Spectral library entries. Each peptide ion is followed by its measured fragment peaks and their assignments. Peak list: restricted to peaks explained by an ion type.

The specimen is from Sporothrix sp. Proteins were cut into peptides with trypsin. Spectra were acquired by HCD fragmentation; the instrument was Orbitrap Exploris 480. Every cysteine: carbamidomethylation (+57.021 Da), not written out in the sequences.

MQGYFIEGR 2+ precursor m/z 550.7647
120.081 100 immonium F
136.076 35 immonium Y
175.119 36 y1
232.140 17 y2
243.080 11 b2-NH3
260.105 16 b2
300.154 15 int(IEG)
317.129 10 b3
361.187 11 y3
474.269 14 y4
476.239 11 y8-H2O^2+
621.338 25 y5
784.401 14 y6
841.420 80 y7
952.452 16 y8-NH3
Confidence in the match: 0.99

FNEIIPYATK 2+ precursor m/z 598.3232
120.081 100 immonium F
129.102 36 y1-H2O
130.086 9 y1-NH3
136.076 28 immonium Y
147.113 18 y1
183.149 11 int(IP-CO)
199.181 15 int(II-CO)
211.144 7 int(IP)
216.099 6 int(NE-CO)
227.175 8 int(II)
233.130 10 int(PY-CO)
244.094 10 int(NE)
245.091 12 b2-NH3
248.161 8 y2
261.124 10 int(PY)
262.119 34 b2
319.199 12 y3
332.161 15 int(PYA)
357.175 8 int(NEI)
374.135 10 b3-NH3
391.160 18 b3
433.207 7 int(PYAT)
561.309 7 y5-H2O
579.315 70 y5
692.400 29 y6
805.486 9 y7
934.533 12 y8
Confidence in the match: 0.99

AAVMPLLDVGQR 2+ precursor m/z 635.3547
143.082 15 b2
143.118 3 int(AV-CO)
171.113 3 int(AV)
175.119 8 y1
183.149 12 int(PL-CO)
203.121 4 int(VM-CO)
211.144 10 int(PL)
214.155 2 a3
231.116 2 int(VM)
242.150 56 b3
324.228 3 int(PLL)
342.183 2 int(MPL)
360.197 4 y3
439.256 4 int(PLLD)
442.242 1 y4-NH3
449.261 18 y8^2+
459.268 22 y4
514.780 3 y9^2+
574.295 11 y5
687.379 17 y6
800.463 11 y7
880.492 3 y8-NH3
897.515 100 y8
1028.557 16 y9
1127.616 3 y10
Confidence in the match: 0.99